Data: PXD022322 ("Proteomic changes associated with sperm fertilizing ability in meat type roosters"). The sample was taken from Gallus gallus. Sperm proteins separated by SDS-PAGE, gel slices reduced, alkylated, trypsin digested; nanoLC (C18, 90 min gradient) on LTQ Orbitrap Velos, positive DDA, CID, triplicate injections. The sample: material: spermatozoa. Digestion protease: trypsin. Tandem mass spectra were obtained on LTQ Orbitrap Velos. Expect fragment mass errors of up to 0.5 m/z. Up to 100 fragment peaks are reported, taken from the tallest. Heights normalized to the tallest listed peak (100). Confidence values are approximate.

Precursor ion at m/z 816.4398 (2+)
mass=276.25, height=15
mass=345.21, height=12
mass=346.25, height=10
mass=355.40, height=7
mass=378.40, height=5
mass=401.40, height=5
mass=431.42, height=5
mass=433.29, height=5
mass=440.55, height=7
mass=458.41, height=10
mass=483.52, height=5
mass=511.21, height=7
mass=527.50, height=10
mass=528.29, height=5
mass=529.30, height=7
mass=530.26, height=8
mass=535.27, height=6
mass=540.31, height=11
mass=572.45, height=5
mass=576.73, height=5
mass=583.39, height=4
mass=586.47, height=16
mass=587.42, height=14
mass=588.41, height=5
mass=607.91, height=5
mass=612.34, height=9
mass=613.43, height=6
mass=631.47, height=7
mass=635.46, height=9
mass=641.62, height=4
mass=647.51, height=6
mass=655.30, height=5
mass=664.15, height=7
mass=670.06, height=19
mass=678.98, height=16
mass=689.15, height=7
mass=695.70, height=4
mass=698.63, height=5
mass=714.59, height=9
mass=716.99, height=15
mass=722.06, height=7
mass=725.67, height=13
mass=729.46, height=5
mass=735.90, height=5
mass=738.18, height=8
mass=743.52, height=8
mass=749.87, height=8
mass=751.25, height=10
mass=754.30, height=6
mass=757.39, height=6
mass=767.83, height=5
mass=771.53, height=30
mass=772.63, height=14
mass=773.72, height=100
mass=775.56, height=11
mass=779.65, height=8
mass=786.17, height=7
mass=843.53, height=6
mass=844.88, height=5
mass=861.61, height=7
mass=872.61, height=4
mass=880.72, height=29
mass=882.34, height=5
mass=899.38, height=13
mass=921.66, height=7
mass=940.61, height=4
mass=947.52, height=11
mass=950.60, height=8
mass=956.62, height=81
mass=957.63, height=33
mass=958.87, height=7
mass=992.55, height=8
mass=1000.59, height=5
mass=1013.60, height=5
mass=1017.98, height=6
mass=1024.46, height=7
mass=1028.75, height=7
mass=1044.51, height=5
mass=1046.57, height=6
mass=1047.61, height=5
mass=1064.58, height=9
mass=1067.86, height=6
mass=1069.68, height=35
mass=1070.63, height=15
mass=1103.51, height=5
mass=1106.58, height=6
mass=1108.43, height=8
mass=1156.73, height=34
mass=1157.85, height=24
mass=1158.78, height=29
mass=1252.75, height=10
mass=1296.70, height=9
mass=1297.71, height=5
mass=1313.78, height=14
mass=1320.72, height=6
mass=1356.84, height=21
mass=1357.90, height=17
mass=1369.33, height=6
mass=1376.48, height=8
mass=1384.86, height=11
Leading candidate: FQSISLGQGQGPIATK 99%
Modified residues: none | Monoisotopic mass: 1630.8679 Da | Mass error: -1.7 ppm | Explained intensity: 43% | Bond coverage: 10 of 15 | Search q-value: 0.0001 | Protein match: Dynein axonemal heavy chain 12 (DNAH12, A0A8V1ACC8) | Precursor neutral mass: 1630.865 Da
Identified fragments: 276.25 (b2), 345.21 (b3-H2O), 458.41 (b4-H2O), 586.47 (y6), 635.46 (y13²⁺), 670.06 (y14-H2O²⁺), 678.98 (y14²⁺), 714.59 (y7), 771.53 (y8), 772.63 (y8+i), 843.53 (b8-H2O), 861.61 (b8), 956.62 (y10), 957.63 (y10+i), 1046.57 (b10), 1047.61 (b10+i), 1069.68 (y11), 1070.63 (y11+i), 1156.73 (y12), 1157.85 (y12+i), 1252.75 (y13-NH3), 1296.70 (b13-NH3), 1297.71 (b13-NH3+i), 1313.78 (b13), 1356.84 (y14), 1357.90 (y14+i), 1384.86 (b14)